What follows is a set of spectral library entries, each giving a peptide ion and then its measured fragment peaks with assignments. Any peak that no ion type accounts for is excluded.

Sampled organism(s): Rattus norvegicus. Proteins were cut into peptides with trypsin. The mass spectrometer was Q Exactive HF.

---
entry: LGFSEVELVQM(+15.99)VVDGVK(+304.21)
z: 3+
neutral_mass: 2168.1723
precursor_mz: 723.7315
data:
- mz: 1249.61
  intensity: 17
  assignment: "b11"
- mz: 1231.60
  intensity: 3
  assignment: "b11-H2O"
- mz: 1102.58
  intensity: 16
  assignment: "b10"
- mz: 974.52
  intensity: 21
  assignment: "b9"
- mz: 956.51
  intensity: 6
  assignment: "b9-H2O"
- mz: 920.57
  intensity: 9
  assignment: "y6"
- mz: 875.45
  intensity: 39
  assignment: "b8"
- mz: 857.44
  intensity: 8
  assignment: "b8-H2O"
- mz: 847.46
  intensity: 5
  assignment: "a8"
- mz: 821.51
  intensity: 39
  assignment: "y5"
- mz: 803.49
  intensity: 7
  assignment: "y5-H2O"
- mz: 762.37
  intensity: 26
  assignment: "b7"
- mz: 744.36
  intensity: 7
  assignment: "b7-H2O"
- mz: 734.37
  intensity: 4
  assignment: "a7"
- mz: 704.43
  intensity: 8
  assignment: "y4-H2O"
- mz: 633.32
  intensity: 8
  assignment: "b6"
- mz: 615.31
  intensity: 5
  assignment: "b6-H2O"
- mz: 607.41
  intensity: 60
  assignment: "y3"
- mz: 605.33
  intensity: 4
  assignment: "a6"
- mz: 550.39
  intensity: 16
  assignment: "y2"
- mz: 534.26
  intensity: 6
  assignment: "b5"
- mz: 516.25
  intensity: 6
  assignment: "b5-H2O"
- mz: 506.26
  intensity: 3
  assignment: "a5"
- mz: 488.26
  intensity: 5
  assignment: "internal-LVQM(+15.99)"
- mz: 474.24
  intensity: 4
  assignment: "internal-VQM(+15.99)V"
- mz: 451.32
  intensity: 100
  assignment: "y1"
- mz: 405.21
  intensity: 3
  assignment: "b4"
- mz: 375.17
  intensity: 11
  assignment: "internal-VQM(+15.99)"
- mz: 342.20
  intensity: 4
  assignment: "internal-VEL"
- mz: 318.18
  intensity: 4
  assignment: "b3"
- mz: 316.15
  intensity: 4
  assignment: "internal-SEV"
- mz: 305.21
  intensity: 5
  assignment: "tag ion"
- mz: 276.10
  intensity: 12
  assignment: "internal-QM(+15.99)"
- mz: 272.12
  intensity: 5
  assignment: "internal-VDG"
- mz: 247.11
  intensity: 5
  assignment: "internal-M(+15.99)V"
- mz: 243.13
  intensity: 4
  assignment: "internal-EL"
- mz: 229.12
  intensity: 4
  assignment: "internal-EV"
- mz: 228.13
  intensity: 8
  assignment: "internal-VQ"
- mz: 219.12
  intensity: 9
  assignment: "internal-M(+15.99)V-CO"
- mz: 217.08
  intensity: 4
  assignment: "internal-SE"
- mz: 171.11
  intensity: 4
  assignment: "b2"
- mz: 120.08
  intensity: 32
  assignment: "Imm-F"
Match probability: 99%